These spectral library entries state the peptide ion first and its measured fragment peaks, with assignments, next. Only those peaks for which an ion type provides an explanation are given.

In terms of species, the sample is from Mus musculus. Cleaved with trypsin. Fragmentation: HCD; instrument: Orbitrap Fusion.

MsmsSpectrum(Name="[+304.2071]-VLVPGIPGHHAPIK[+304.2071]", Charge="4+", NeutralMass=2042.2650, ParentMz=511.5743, mz=[110.071, 155.082, 181.109, 183.149, 209.103, 211.144, 268.166, 275.125, 292.141, 305.215, 331.233, 376.289, 387.568, 404.284, 429.200, 435.282, 451.321, 489.373, 500.237, 517.368, 559.299, 564.406, 580.848, 588.441, 616.437, 661.458, 665.901, 714.428, 732.495, 770.510, 869.554], height=[196, 337, 26, 51, 92, 22, 57, 45, 159, 78, 57, 142, 47, 678, 115, 52, 350, 55, 186, 999, 46, 87, 315, 57, 507, 747, 49, 124, 266, 181, 96], ion=["imm(H)", "int PG", "int HA-CO", "int IP-CO", "int HA", "int IP", "int PGI", "int HH", "int PGH", "intact tag", "y3^2", "a1", "y8^3", "b1", "int PGHH", "y5^2", "y1", "a2", "int PGHHA", "b2", "int PGIPGH", "y2", "y8^2", "a3", "b3", "y3", "y10^2", "y11^2", "y4", "b5", "y5"])
Est. probability: 99%

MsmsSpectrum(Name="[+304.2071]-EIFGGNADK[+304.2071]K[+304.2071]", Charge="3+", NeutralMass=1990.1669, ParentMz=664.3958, mz=[102.055, 120.081, 305.215, 434.259, 442.315, 451.322, 547.345, 649.389, 694.413, 722.924, 922.494, 1108.564, 1444.839], height=[193, 218, 425, 386, 126, 999, 345, 135, 130, 144, 134, 412, 131], ion=["imm(E)", "imm(F)", "intact tag", "b1", "y2^2", "y1", "b2", "y7^2", "b3", "y8^2", "b6", "b8", "y8"])
Est. probability: 99%